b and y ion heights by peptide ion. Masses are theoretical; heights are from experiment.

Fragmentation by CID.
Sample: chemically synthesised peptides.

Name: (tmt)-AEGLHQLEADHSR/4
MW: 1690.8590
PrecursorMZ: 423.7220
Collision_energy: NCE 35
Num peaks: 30
175.119 5 y1
200.109 29 y3 2+
257.622 16 y4 2+
262.151 28 y2
293.141 35 y5 2+
301.207 4 b1
357.662 4 y6 2+
364.844 47 y9 3+
369.211 39 b5 2+
399.210 23 y3
402.539 10 y10 3+
430.250 16 b2
433.240 43 b6 2+
464.560 5 y12 3+
477.579 22 b11 3+
478.233 14 y8 2+
487.271 18 b3
489.782 37 b7 2+
506.590 10 b12 3+
514.237 19 y4
546.763 16 y9 2+
554.303 100 b8 2+
585.274 22 y5
589.822 25 b9 2+
600.355 48 b4
647.335 41 b10 2+
696.337 4 y12 2+
714.317 4 y6
715.865 1 b11 2+
737.414 6 b5

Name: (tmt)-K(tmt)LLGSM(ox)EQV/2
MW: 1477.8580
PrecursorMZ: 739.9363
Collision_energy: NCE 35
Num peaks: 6
552.846 11 b6 2+
587.428 22 b1
617.367 33 b7 2+
681.397 100 b8 2+
700.512 11 b2
813.596 33 b3

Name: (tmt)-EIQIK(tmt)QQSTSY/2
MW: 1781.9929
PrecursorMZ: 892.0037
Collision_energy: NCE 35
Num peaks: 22
269.113 1 y2
359.213 31 b1
472.297 22 b2
535.788 24 y7 2+
585.251 3 y5
592.330 2 y8 2+
599.882 28 b6 2+
600.355 69 b3
656.359 1 y9 2+
663.911 86 b7 2+
707.427 78 b8 2+
712.901 4 y10 2+
713.440 34 b4
757.951 49 b9 2+
801.467 100 b10 2+
1070.697 75 b5
1183.652 22 y8
1198.756 13 b6
1311.711 25 y9
1326.815 5 b7
1413.847 1 b8
1424.795 20 y10

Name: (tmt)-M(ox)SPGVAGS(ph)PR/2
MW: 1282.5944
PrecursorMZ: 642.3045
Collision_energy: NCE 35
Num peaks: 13
272.172 30 y2
377.206 2 b1
464.238 3 b2
496.192 2 y4
561.290 100 b3
567.229 3 y5
618.312 2 b4
717.380 2 b5
723.319 2 y7
788.417 2 b6
820.371 2 y8
845.439 3 b7
1012.437 2 b8

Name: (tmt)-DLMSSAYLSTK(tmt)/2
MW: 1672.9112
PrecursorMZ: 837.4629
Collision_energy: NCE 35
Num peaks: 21
345.197 66 b1
376.276 56 y1
458.281 60 b2
477.323 41 y2
543.306 1 y8 2+
564.355 100 y3
589.322 71 b3
665.368 2 y10 2+
676.354 44 b4
677.440 81 y4
763.386 48 b5
840.503 4 y5
911.540 48 y6
997.486 80 b7
998.572 92 y7
1085.604 91 y8
1110.570 68 b8
1197.602 23 b9
1216.645 54 y9
1298.650 13 b10
1329.729 37 y10

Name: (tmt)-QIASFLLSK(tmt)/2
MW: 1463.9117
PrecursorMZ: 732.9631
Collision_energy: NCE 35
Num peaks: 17
358.229 67 b1
376.276 23 y1
462.292 5 y6 2+
463.308 54 y2
471.313 52 b2
542.350 46 b3
576.392 50 y3
629.382 33 b4
689.476 45 y4
776.450 33 b5
836.544 37 y5
889.534 62 b6
923.576 69 y6
994.613 100 y7
1002.619 44 b7
1089.651 20 b8
1107.698 77 y8

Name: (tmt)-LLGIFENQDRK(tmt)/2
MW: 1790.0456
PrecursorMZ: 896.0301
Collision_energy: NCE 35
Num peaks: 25
343.254 26 b1
376.276 31 y1
445.256 4 y5 2+
456.338 26 b2
513.360 36 b3
532.377 100 y2
583.312 3 y7 2+
626.444 29 b4
647.404 6 y3
668.365 6 y9 2+
708.396 7 b10 2+
724.907 15 y10 2+
773.512 18 b5
775.462 7 y4
889.505 14 y5
902.555 17 b6
1016.598 7 b7
1018.548 14 y6
1144.656 5 b8
1165.616 36 y7
1259.683 95 b9
1278.700 10 y8
1335.722 38 y9
1415.784 17 b10
1448.806 32 y10

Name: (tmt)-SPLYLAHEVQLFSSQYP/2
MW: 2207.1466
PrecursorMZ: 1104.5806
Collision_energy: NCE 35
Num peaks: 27
494.225 1 y4
527.339 1 b3
570.816 3 b8 2+
620.350 5 b9 2+
684.380 9 b10 2+
690.402 3 b4
728.325 1 y6
740.922 26 b11 2+
803.486 8 b5
814.456 20 b12 2+
857.972 15 b13 2+
874.524 19 b6
901.488 3 b14 2+
946.483 2 y16 2+
965.517 46 b15 2+
969.468 2 y8
1011.582 7 b7
1047.049 100 b16 2+
1068.536 9 y9
1140.625 2 b8
1239.693 9 b9
1367.752 6 b10
1405.675 2 y12
1480.836 5 b11
1627.905 6 b12
1714.937 3 b13
1891.959 2 y16

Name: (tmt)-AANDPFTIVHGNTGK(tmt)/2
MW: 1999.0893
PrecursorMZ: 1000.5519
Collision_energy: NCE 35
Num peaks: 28
301.207 4 b1
372.244 3 b2
376.276 4 y1
433.297 3 y2
486.287 8 b3
534.345 4 y3
601.314 100 b4
648.388 4 y4
700.398 6 y11 2+
705.409 24 y5
842.468 31 y6
845.435 4 b6
850.452 3 y14 2+
941.537 23 y7
946.483 6 b7
1054.621 6 y8
1059.567 11 b8
1155.668 6 y9
1158.636 17 b9
1295.695 9 b10
1302.737 1 y10
1352.716 2 b11
1399.790 92 y11
1466.759 2 b12
1514.816 3 y12
1624.828 1 b14
1628.859 2 y13
1699.896 4 y14